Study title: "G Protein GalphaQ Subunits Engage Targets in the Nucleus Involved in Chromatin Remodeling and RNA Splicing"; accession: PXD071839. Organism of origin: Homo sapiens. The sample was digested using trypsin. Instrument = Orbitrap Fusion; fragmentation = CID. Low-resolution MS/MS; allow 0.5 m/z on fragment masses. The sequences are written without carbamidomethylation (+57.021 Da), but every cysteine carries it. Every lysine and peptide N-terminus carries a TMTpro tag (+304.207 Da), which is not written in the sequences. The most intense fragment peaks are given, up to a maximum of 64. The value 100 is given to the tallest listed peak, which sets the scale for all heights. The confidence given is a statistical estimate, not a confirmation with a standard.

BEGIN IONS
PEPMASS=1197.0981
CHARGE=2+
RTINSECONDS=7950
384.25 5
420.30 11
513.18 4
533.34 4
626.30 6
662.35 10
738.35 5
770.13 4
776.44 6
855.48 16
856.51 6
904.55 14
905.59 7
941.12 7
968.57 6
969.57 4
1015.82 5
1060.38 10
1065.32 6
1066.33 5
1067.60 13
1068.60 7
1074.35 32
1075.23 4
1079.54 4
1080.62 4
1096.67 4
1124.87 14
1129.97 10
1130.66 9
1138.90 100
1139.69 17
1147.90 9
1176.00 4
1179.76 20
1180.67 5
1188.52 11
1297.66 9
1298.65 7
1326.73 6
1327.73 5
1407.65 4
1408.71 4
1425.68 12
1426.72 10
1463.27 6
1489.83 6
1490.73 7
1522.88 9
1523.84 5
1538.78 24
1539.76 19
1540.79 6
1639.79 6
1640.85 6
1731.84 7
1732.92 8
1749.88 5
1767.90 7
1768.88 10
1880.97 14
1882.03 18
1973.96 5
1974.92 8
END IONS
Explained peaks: 384.25 y3, 513.18 y4, 626.30 y5, 855.48 y7, 968.57 y8, 1096.67 y9, 1326.73 y11, 1489.83 y12, 1731.84 y14, 1973.96 y16, 420.30 b1, 533.34 b2, 662.35 b3, 776.44 b4, 904.55 b5, 1067.60 b6, 1297.66 b8, 1425.68 b9, 1538.78 b10, 1639.79 b11, 1767.90 b12, 1880.97 b13, 1074.35 b15^2, 1138.90 b16^2, 1079.54 y9-17, 1407.65 b9-18, 1749.88 b12-18, 1179.76 b7-17 or y10-18, 856.51 y7 13C, 905.59 b5 13C, 969.57 y8 13C, 1068.60 b6 13C, 1298.65 b8 13C, 1327.73 y11 13C, 1426.72 b9 13C, 1490.73 y12 13C, 1539.76 b10 13C, 1640.85 b11 13C, 1732.92 y14 13C, 1768.88 b12 13C, 1882.03 b13 13C, 1974.92 y16 13C
Candidate sequences:
  DIENQYETQITQIEHEV (99%)
Elemental formula: C97[13C]7H162N24[15N]2O38
Theoretical neutral mass: 2392.1719 Da
Mass error: +4.1 ppm
Share of listed intensity explained: 75%
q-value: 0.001
Measured neutral mass: 2392.182 Da
Residues the ladder does not order: E7-T8